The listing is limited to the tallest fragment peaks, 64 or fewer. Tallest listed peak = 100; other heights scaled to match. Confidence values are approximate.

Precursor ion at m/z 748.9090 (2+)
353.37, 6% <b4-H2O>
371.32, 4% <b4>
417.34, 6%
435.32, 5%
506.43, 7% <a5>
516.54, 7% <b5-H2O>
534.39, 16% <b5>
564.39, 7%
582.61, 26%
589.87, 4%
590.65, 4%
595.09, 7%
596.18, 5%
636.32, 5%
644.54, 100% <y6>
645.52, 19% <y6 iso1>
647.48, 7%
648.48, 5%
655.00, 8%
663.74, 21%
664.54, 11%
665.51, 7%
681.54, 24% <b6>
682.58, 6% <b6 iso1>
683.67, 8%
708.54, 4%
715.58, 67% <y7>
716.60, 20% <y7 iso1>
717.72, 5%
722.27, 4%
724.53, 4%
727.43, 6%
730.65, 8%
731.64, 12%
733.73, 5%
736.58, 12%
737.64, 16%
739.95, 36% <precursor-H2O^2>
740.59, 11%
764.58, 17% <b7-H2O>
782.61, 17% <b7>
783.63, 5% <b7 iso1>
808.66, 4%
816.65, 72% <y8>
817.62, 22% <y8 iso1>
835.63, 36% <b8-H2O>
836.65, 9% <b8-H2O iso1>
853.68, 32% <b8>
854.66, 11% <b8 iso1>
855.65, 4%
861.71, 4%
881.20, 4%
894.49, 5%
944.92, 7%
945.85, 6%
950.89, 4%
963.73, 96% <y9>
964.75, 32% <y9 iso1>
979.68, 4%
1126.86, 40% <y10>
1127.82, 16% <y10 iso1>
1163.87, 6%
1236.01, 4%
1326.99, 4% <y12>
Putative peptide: AVSLYFTAPTALSR, probability 0.99
Precursor error: -0.0 ppm
Explained intensity: 72%
Bond coverage: 6 of 13
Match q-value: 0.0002
Neutral mass: 1495.803 Da
Order not shown by the fragments: A1-V2, S3-L4, P9-R14

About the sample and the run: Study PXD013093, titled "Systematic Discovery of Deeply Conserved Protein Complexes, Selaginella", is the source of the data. Origin (species): Selaginella moellendorffii. Conditions of this sample: run type: fraction series; material: green tissue; extract: native protein extract, size exclusion chromatography; fraction: SEC fraction 06. Protease for the digest: trypsin. The data come from Orbitrap Fusion Lumos. Fragment tolerance: 0.5 m/z.